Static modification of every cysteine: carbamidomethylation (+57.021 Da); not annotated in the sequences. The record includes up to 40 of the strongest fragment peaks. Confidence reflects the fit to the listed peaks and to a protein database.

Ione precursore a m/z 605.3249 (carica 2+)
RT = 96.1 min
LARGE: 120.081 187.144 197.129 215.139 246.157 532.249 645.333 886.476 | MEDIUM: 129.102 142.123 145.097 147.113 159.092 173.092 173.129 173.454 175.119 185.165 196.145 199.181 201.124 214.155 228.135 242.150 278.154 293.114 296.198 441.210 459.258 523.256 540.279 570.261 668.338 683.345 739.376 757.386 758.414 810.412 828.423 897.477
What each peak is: none
Peptide: unknown
Observed mass: 1208.635 Da

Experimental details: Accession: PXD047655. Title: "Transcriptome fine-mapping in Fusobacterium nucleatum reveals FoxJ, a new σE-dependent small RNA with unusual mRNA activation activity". organism=Fusobacterium nucleatum subsp. nucleatum ATCC 23726. Cleaved with trypsin. Note that the data were acquired on Orbitrap Fusion with HCD fragmentation.